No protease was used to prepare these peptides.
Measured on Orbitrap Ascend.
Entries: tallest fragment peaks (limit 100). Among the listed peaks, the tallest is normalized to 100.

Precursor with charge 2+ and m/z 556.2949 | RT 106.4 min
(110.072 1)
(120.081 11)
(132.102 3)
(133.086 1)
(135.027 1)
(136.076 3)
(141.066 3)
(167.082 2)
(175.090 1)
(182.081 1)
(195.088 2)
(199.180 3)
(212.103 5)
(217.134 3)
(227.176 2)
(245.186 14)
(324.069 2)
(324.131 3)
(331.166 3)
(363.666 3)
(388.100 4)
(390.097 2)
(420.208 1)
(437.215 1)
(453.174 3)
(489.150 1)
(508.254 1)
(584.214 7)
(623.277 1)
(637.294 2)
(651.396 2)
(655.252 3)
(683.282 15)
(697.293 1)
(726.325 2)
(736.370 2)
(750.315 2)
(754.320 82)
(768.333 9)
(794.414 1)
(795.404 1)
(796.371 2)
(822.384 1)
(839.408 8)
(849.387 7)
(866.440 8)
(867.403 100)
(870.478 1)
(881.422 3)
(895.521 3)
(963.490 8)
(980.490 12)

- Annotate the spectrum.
  132.102 y1 +L; 245.186 y2 +L; 195.088 b2 +GH; 324.131 b3 +E; 453.174 b4 +E; 584.214 b5 +M; 683.282 b6 +V; 754.320 b7 +A; 867.403 b8 +L; 980.490 b9 +L; 227.176 y2-18; 849.387 b8-18; 726.325 a7; 839.408 a8; 110.072 H immonium

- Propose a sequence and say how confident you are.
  {"GHEEMVALLL": "very high"}

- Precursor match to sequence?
  The computed m/z is 556.2944; the error is therefore +0.8 ppm.

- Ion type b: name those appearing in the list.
  b2, b3, b4, b5, b6, b7, b8 and b9.